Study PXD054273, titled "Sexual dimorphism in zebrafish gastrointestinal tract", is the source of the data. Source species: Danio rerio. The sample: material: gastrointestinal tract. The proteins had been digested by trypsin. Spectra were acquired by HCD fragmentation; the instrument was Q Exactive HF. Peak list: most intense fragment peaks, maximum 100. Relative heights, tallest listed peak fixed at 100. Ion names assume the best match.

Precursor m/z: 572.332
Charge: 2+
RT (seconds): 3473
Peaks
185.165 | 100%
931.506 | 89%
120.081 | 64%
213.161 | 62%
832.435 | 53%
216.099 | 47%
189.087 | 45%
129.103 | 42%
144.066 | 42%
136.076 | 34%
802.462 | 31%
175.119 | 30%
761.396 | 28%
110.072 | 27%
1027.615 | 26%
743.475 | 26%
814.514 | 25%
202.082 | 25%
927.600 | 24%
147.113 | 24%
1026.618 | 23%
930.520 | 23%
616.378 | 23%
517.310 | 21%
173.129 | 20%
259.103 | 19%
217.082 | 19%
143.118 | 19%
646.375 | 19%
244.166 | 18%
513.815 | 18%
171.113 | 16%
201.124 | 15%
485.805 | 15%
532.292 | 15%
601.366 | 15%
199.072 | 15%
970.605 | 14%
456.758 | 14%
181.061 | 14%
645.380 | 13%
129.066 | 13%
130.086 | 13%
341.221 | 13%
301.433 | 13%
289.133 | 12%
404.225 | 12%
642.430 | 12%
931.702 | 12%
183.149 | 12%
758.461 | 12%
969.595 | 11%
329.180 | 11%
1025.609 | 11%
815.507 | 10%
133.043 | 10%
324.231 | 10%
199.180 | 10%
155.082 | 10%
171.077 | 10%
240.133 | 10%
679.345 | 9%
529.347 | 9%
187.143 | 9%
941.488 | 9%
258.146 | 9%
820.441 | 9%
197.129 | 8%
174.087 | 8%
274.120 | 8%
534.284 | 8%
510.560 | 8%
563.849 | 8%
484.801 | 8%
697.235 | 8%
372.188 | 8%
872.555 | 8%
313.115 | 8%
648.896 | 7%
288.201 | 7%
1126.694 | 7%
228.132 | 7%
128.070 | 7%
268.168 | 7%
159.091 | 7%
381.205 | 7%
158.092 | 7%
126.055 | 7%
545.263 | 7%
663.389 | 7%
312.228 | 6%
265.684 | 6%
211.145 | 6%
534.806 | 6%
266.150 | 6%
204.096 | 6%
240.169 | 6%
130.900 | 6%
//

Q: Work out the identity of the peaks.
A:
m/z 175.12: y_1+ +R
m/z 288.20: y_2+ +L
m/z 601.37: y_5+ +IEA
m/z 761.40: y_6+ +C[Carbamidomethyl]
m/z 381.21: y_6++
m/z 832.44: y_7+ +A
m/z 931.51: y_8+ +V
m/z 213.16: b_2+ +IV
m/z 312.23: b_3+ +V
m/z 158.09: y_1-NH3+
m/z 185.17: a_2+
m/z 133.04: imm(C(cam))

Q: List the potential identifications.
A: IVVAC[Carbamidomethyl]IEALR 99%
Probable second peptide in the scan: SQLATIVLAAR (2+), giving b_2+ 216.10, b_3+ 329.18, y_5+ 529.35, y_6+ 642.43, y_7+ 743.48, y_8+ 814.51, y_9+ 927.60